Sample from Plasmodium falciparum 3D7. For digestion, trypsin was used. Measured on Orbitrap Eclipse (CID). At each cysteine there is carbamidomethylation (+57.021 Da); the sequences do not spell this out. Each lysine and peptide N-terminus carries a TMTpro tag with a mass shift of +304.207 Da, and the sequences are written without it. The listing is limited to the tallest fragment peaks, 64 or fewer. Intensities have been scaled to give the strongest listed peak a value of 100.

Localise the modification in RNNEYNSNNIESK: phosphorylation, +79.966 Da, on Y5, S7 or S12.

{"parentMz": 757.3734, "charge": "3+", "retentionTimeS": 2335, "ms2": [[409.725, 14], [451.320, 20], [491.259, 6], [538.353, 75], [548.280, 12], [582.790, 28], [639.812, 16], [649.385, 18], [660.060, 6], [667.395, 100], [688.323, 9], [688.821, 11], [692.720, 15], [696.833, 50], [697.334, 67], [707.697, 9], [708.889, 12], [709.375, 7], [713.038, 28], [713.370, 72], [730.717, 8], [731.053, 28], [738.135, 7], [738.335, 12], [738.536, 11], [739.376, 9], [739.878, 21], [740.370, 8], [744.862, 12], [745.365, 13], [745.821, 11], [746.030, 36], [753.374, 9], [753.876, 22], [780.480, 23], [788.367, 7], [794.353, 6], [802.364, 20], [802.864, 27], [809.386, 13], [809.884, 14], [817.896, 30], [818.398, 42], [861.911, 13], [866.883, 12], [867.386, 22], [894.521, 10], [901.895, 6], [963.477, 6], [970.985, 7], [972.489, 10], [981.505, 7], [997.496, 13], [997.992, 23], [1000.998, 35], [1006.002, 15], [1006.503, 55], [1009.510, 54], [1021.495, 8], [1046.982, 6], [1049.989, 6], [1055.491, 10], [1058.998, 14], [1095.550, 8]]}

Answer: S7 (RNNEYNS(ph)NNIESK). Looking at b6^2 at 548.280, b5 at 981.505 and b6 at 1095.550, the match is with S7, not with Y5. When tested against y2 at 538.353, y3 at 667.395 and y4 at 780.480, the placement at S7 holds and the placement at S12 does not.

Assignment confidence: near certain, 99%
Interpreted peaks: 667.40 (y3); 538.35 (y2); 697.33 (b9-H3PO4^2 13C); 696.83 (b9-H3PO4^2); 818.40 (b11-H3PO4^2 13C); 817.90 (b11-H3PO4^2); 582.79 (b7-H3PO4^2); 802.86 (b10^2 13C); 780.48 (y4); 867.39 (b11^2 13C); 451.32 (y1); 802.36 (b10^2); 649.39 (y3-H2O); 639.81 (b8-H3PO4^2); 409.73 (b4^2); 548.28 (b6^2); 866.88 (b11^2); 745.82 (b9^2); 894.52 (y5); 753.37 (b10-H3PO4^2); 1095.55 (b6); 981.51 (b5); 901.90 (b12-NH3^2); 491.26 (b5^2)